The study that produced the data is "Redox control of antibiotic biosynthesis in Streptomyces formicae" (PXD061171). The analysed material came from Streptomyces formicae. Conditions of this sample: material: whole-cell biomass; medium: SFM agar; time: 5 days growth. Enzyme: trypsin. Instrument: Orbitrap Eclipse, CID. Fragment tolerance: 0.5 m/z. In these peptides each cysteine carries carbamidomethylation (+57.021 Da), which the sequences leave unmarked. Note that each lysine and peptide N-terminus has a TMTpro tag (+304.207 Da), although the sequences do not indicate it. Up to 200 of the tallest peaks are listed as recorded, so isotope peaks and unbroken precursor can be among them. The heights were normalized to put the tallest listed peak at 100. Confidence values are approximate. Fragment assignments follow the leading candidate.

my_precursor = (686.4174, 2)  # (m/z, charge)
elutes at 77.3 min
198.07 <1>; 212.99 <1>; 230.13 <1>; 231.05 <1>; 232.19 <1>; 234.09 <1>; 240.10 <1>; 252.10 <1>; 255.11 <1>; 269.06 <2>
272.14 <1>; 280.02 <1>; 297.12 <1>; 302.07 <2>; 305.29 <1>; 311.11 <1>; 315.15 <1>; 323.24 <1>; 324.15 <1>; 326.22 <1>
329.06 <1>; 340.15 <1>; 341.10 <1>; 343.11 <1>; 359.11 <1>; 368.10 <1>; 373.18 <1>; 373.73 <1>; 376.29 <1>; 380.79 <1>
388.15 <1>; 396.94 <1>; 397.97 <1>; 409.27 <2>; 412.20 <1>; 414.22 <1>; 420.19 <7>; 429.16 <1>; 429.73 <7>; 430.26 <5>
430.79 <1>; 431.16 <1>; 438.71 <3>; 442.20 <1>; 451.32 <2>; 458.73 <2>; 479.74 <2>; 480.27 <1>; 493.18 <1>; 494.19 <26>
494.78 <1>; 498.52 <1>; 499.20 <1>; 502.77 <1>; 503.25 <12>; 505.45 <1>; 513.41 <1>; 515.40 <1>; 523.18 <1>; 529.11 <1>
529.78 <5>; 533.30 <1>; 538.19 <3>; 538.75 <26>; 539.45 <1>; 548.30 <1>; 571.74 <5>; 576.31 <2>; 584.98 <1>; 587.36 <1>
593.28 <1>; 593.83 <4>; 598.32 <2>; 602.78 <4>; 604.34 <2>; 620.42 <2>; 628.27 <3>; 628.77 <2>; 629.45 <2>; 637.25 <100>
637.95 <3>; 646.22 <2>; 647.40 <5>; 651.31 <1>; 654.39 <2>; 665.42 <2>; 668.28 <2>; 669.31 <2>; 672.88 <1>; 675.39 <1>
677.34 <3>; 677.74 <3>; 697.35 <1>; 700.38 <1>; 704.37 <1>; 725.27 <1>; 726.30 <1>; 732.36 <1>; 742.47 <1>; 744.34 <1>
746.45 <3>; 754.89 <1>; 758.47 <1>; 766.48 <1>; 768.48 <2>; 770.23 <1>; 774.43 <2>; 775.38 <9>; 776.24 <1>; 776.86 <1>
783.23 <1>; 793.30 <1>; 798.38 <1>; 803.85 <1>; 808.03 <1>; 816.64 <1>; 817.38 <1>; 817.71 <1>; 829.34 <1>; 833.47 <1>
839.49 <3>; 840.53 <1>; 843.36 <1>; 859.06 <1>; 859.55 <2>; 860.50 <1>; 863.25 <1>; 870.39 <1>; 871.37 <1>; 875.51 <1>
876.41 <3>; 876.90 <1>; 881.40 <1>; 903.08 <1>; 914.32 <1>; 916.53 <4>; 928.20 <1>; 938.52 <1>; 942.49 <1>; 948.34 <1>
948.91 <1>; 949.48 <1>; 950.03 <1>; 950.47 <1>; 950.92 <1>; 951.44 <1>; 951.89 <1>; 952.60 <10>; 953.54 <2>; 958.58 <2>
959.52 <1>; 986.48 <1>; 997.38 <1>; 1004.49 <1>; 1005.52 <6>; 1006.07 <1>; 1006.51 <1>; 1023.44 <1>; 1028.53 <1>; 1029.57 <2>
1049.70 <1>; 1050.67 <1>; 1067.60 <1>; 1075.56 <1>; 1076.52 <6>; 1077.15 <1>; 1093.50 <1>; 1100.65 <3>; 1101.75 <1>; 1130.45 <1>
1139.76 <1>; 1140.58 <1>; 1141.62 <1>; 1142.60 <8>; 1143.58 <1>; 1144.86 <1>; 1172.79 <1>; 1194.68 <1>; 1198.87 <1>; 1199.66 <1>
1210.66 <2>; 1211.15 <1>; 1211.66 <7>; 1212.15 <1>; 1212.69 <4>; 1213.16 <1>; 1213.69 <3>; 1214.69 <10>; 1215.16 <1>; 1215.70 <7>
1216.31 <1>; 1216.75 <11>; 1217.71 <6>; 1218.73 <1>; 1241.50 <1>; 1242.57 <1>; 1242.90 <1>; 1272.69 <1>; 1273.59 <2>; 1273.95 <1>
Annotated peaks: 839.49 -> y9, 952.60 -> y10 +L, 420.19 -> b1 +D, 604.34 -> b3 +LA, 746.45 -> b5 +AA, 859.55 -> b6 +L, 1029.57 -> b8 +VA, 1100.65 -> b9 +A, 576.31 -> a3, 647.40 -> a4, 840.53 -> y9 13C, 860.50 -> b6 13C, 953.54 -> y10 13C, 1101.75 -> b9 13C
Leading candidate: DLAAALVAAPR
Estimated confidence: high
Matched intensity: 9%
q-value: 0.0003
From protein: Enoyl-CoA hydratase (KY5_1755c, A0A291Q5L4)
Species: Streptomyces formicae
Neutral mass: 1370.820 Da
Stretches of unproven order: V7-A8, P10-R11